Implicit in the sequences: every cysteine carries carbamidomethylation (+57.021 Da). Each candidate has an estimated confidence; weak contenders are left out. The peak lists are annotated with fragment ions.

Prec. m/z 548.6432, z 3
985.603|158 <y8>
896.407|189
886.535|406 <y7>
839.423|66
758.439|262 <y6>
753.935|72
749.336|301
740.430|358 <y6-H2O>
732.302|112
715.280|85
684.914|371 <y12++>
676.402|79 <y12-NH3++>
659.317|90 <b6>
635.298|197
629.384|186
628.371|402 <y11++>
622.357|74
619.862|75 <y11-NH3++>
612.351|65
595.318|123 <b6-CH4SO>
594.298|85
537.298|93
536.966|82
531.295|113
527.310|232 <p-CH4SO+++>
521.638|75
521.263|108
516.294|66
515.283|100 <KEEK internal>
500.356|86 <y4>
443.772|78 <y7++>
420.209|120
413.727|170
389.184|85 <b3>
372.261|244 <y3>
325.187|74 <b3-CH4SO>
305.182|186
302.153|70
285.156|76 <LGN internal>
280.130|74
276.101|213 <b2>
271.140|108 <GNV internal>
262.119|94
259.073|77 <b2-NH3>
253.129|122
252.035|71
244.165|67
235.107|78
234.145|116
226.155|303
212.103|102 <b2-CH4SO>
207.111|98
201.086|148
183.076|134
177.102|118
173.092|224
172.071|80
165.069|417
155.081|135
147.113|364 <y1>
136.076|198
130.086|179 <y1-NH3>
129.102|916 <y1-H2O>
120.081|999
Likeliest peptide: M(ox)QLGNVVKEEKPKK [99%]
Chemical formula: C71H126N20O22S; Monoisotopic mass: 1642.9076 Da; Error: +0.1 ppm; Backbone bonds with an ion: 8 of 13; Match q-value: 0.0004; Residues the ladder does not order: M1-Q2, G4-V6, P12-K13
Probable second peptide in the scan: EAFNNTDASK, 2+, precursor 548.75. Ions: b2 at 201.086 | y2 at 234.145 | y3 at 305.182 | y4 at 420.209 | y6 at 635.298 | y8 at 896.407

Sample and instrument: The sample was taken from Fervidobacterium pennivorans DSM 9078. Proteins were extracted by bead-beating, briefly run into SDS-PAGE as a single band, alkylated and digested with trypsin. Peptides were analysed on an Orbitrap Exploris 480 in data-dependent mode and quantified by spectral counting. Proteins were proteolysed with trypsin. Acquisition instrument: Orbitrap Exploris 480.